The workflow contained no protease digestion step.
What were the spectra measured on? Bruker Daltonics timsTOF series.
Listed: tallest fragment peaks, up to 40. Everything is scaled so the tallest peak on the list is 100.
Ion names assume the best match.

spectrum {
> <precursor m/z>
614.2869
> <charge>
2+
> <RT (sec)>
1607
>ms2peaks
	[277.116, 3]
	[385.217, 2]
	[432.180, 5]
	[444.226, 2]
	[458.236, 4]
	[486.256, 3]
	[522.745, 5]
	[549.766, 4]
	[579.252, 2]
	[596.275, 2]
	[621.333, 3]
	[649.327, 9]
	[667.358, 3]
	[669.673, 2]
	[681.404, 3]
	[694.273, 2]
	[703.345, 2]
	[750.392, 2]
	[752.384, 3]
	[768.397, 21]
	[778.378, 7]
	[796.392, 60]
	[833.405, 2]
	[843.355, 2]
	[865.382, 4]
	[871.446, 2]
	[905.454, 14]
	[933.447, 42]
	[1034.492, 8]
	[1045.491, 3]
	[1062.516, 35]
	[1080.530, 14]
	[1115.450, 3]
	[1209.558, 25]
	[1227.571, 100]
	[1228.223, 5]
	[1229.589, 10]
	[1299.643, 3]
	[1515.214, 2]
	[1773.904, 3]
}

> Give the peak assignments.
* 432.180 = y3+
* 579.252 = y4+
* 843.355 = y6+
* 549.766 = y8++
* 385.217 = b3+
* 486.256 = b4+
* 649.327 = b5+
* 796.392 = b6+
* 933.447 = b7+
* 1062.516 = b8+
* 277.116 = y2-H2O+
* 1080.530 = y8-H2O+
* 778.378 = b6-H2O+
* 522.745 = b8-H2O++
* 621.333 = a5+
* 768.397 = a6+
* 905.454 = a7+
* 1034.492 = a8+
* 1227.571 = precursor+

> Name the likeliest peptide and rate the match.
* EVRTYFHEF [99%]

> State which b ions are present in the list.
b3, b4, b5, b6, b7 and b8.